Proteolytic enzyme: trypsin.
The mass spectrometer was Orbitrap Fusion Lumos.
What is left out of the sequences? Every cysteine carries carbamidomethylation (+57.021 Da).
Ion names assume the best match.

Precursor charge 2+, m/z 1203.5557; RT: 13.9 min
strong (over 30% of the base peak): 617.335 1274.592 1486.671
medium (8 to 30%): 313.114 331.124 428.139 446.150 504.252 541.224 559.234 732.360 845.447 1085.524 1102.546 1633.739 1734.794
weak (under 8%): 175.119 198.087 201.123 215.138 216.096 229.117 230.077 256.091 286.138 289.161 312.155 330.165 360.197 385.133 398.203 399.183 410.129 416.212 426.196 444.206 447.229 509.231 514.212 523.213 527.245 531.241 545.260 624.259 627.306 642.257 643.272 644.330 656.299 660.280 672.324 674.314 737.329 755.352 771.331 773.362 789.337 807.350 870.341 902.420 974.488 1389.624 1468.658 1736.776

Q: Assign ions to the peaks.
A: 175.119 y1+; 289.161 y3+; 360.197 y4+; 447.229 y5+; 504.252 y6+; 617.335 y7+; 732.360 y8+; 845.447 y9+; 974.488 y10+; 1102.546 y11+; 1274.592 y13+; 1389.624 y14+; 1486.671 y15+; 1633.739 y16+; 1734.794 y17+; 229.117 b2+; 286.138 b3+; 444.206 b5+; 559.234 b6+; 672.324 b7+; 773.362 b8+; 1085.524 y11-NH3+; 1468.658 y15-H2O+; 426.196 b5-H2O+; 541.224 b6-H2O+; 755.352 b8-H2O+; 902.420 b9-H2O+; 201.123 a2+; 416.212 a5+; 531.241 a6+; 198.087 int. GGT-H2O; 215.138 int. IT; 216.096 int. GGT; 230.077 int. DGG; 312.155 int. TDI-H2O; 330.165 int. TDI; 331.124 int. DGGT; 385.133 int. PDGD

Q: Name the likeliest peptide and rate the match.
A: LDGGTDITFPDGDQELDLGSAGGR
How sure: 0.99
Next best: nothing close

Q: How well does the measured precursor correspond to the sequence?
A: We calculate m/z 1203.5564, so the error is -0.6 ppm.